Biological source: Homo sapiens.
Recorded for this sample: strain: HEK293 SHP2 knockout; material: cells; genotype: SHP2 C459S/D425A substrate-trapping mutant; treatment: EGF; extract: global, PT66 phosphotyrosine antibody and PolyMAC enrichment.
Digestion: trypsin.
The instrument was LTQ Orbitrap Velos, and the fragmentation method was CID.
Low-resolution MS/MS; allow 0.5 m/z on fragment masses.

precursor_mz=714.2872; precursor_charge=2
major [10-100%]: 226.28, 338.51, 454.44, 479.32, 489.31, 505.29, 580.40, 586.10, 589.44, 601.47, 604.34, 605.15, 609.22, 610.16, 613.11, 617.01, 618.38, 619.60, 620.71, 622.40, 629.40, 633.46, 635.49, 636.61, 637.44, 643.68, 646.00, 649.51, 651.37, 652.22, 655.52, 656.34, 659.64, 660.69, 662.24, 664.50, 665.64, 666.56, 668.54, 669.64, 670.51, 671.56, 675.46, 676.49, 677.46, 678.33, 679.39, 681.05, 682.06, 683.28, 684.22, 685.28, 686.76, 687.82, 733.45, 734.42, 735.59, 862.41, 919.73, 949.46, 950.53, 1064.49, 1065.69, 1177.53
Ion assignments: b_6-H2O 677.46, y_7 949.46, y_3 505.29, y_5 733.45, y_8 1064.49, y_9++ 589.44, y_4 618.38, y_7 isotope 950.53, y_5 isotope 734.42, y_6 862.41, b_4 479.32, y_9 1177.53
Proposed sequence: YSLDSEDLY(+79.97)SR
Confidence in the match: probable
Also possible: YSLDSEDLYS(+79.97)R (outside chance)
Mods: phosphorylation on Y9
Chemical formula: C58H87N14O26P
Calculated monoisotopic mass: 1426.5654 Da
Explained intensity: 25%
Backbone bonds with an ion: 7 of 10
Source protein: SH3 and multiple ankyrin repeat domains protein 2 (SHANK2, Q9UPX8)
Location: 959-969
Order not fixed by the main ion series: Y1-S2, Y9-R11